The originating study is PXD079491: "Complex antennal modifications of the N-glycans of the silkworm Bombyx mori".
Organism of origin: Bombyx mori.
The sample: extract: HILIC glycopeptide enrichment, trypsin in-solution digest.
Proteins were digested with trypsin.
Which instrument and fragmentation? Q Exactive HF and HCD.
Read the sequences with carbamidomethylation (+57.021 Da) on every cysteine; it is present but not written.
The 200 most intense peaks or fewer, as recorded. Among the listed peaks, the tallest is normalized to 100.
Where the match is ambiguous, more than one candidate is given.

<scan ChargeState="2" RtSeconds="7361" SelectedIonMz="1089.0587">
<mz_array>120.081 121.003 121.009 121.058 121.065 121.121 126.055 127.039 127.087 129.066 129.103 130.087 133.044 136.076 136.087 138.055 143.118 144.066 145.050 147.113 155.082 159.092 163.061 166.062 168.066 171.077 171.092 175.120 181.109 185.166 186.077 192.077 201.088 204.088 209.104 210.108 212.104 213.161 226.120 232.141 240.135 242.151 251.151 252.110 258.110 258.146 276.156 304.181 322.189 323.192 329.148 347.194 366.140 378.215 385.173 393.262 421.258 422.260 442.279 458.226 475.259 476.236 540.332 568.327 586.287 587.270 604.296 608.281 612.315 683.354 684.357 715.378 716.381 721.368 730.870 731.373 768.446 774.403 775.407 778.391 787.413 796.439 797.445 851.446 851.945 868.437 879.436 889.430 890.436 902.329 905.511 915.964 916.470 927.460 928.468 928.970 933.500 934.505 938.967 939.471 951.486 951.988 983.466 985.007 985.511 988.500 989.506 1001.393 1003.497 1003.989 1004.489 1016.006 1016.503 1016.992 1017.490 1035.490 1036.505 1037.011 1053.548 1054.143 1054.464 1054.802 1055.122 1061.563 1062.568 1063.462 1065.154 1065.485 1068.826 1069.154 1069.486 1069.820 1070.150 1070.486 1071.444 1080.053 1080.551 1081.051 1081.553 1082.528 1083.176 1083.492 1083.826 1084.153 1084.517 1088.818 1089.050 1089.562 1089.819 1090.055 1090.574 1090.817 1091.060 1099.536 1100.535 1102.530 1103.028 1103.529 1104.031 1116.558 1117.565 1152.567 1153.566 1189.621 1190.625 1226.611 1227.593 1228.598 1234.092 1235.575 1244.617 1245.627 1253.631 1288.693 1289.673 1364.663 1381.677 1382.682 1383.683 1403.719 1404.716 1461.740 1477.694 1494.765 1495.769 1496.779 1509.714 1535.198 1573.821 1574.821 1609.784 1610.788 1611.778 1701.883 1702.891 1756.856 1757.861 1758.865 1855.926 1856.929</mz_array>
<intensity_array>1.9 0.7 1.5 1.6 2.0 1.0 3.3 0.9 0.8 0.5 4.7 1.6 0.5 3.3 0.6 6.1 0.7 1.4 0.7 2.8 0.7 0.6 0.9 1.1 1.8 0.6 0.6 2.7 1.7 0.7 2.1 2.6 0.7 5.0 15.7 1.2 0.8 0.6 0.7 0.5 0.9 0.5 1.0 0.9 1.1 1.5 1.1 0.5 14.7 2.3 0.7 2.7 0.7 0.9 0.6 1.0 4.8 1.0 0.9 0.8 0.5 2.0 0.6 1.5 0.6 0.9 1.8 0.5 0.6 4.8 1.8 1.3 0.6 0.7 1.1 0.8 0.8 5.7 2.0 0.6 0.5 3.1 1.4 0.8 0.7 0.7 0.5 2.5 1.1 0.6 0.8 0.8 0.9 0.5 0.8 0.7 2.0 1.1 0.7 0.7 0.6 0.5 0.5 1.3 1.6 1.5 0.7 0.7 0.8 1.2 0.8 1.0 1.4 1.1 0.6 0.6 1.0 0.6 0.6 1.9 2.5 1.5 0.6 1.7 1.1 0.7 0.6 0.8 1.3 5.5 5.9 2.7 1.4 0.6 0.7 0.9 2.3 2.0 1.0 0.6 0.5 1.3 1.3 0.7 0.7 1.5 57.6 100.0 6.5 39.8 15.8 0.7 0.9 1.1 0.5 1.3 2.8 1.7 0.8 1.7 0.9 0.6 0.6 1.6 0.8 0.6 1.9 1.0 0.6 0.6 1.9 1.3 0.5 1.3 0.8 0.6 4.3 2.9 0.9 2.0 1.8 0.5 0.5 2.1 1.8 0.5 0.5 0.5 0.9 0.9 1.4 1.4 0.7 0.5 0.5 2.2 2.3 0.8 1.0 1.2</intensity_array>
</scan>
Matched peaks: 147.113 is y1 +K | 276.156 is y2 +E | 347.194 is y3 +A | 476.236 is y4 +E | 604.296 is y5 +Q | 774.403 is y7 +GL | 889.430 is y8 +D | 988.500 is y9 +V | 1116.558 is y10 +Q | 1244.617 is y11 +Q | 1381.677 is y12 +H | 1494.765 is y13 +I | 1609.784 is y14 +D | 1756.856 is y15 +F | 1855.926 is y16 +V | 928.468 is y16^2+ | 985.007 is y17^2+ +L | 1053.548 is y18^2+ +H | 209.104 is b2 +AH | 322.189 is b3 +L | 421.258 is b4 +V | 568.327 is b5 +F | 683.354 is b6 +D | 796.439 is b7 +I | 933.500 is b8 +H | 1061.563 is b9 +Q | 1189.621 is b10 +Q | 1288.693 is b11 +V | 1403.719 is b12 +D | 730.870 is b13^2+ +G | 1573.821 is b14 +L | 787.413 is b14^2+ | 1701.883 is b15 +Q | 851.446 is b15^2+ | 915.964 is b16^2+ +E | 951.486 is b17^2+ +A | 1016.006 is b18^2+ +E | 129.103 is y1-H2O | 130.087 is y1-NH3 | 258.146 is y2-H2O | 458.226 is y4-H2O | 586.287 is y5-H2O | 587.270 is y5-NH3 | 1099.536 is y10-NH3 | 1226.611 is y11-H2O | 1227.593 is y11-NH3 | 304.181 is b3-H2O | 181.109 is a2 | 393.262 is a4 | 540.332 is a5 | 768.446 is a7 | 1080.053 is p-H2O^2+ | 1080.551 is p-NH3^2+ | 1089.050 is p^2+ | 185.166 is LV-CO internal | 201.088 is EA internal | 213.161 is LV internal | 242.151 is LQ internal | 251.151 is HL internal | 258.110 is QE internal | 329.148 is QEA internal | 475.259 is LVFD internal | 120.081 is immonium F | 210.108 is b2 M+1 | 323.192 is b3 M+1 | 422.260 is b4 M+1 | 684.357 is b6 M+1 | 731.373 is b13^2+ M+1 | 775.407 is y7 M+1 | 797.445 is b7 M+1 | 851.945 is b15^2+ M+1 | 890.436 is y8 M+1 | 916.470 is b16^2+ M+1 | 928.970 is y16^2+ M+1 | 934.505 is b8 M+1 | 951.988 is b17^2+ M+1 | 985.511 is y17^2+ M+1 | 989.506 is y9 M+1 | 1016.503 is b18^2+ M+1 | 1062.568 is b9 M+1 | 1081.051 is p-NH3^2+ M+1 | 1081.553 is p-NH3^2+ M+2 | 1100.535 is y10-NH3 M+1 | 1117.565 is y10 M+1 | 1190.625 is b10 M+1 | 1228.598 is y11-NH3 M+1 | 1245.627 is y11 M+1 | 1382.682 is y12 M+1 | 1383.683 is y12 M+2 | 1404.716 is b12 M+1 | 1495.769 is y13 M+1 | 1496.779 is y13 M+2 | 1574.821 is b14 M+1 | 1610.788 is y14 M+1 | 1611.778 is y14 M+2 | 1702.891 is b15 M+1 | 1757.861 is y15 M+1 | 1758.865 is y15 M+2 | 1856.929 is y16 M+1
Likeliest peptide: AHLVFDIHQQVDGLQEAEK (99%)
Modifications: none
Elemental formula: C96H149N27O31
Precursor error: +5.3 ppm
Matched intensity: 45%
Bond coverage: 18 of 18
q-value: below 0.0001
Protein match: Adenylosuccinate synthetase (A0A8R2R9Y5)
Observed mass: 2176.103 Da
Stretches of unproven order: none